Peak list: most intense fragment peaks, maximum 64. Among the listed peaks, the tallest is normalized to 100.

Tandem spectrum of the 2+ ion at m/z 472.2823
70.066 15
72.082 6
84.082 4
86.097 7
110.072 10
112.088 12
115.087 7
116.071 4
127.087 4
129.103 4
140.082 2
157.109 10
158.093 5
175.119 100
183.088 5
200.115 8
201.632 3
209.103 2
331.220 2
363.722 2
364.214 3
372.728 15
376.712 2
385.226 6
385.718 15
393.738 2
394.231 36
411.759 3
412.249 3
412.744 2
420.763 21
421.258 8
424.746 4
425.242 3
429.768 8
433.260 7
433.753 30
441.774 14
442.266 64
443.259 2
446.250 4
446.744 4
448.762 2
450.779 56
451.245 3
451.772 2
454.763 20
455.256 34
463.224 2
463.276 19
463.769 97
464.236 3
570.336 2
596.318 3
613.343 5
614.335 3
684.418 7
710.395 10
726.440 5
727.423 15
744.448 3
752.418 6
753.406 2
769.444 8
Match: (+43.01)-RISVNRR - 0.80
Fragment matches: 175.119 is y1, 331.220 is y2, 744.448 is y6, 372.728 is y6(2+), 200.115 is b1, 613.343 is b5, 769.444 is b6, 385.226 is b6(2+), 157.109 is y1-H2O, 158.093 is y1-NH3, 614.335 is y5-NH3, 726.440 is y6-H2O, 727.423 is y6-NH3, 363.722 is y6-H2O(2+), 364.214 is y6-NH3(2+), 596.318 is b5-NH3, 752.418 is b6-NH3, 376.712 is b6-NH3(2+), 463.276 is precursor-H2O(2+), 463.769 is precursor-NH3(2+), 72.082 is imm. V, 86.097 is imm. L/I, 112.088 is imm. R-NH3

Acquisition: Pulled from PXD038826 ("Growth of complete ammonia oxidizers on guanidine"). Sampled organism(s): Candidatus Nitrospira inopinata. Enzyme: trypsin. Fragmentation: HCD; instrument: Q Exactive HF.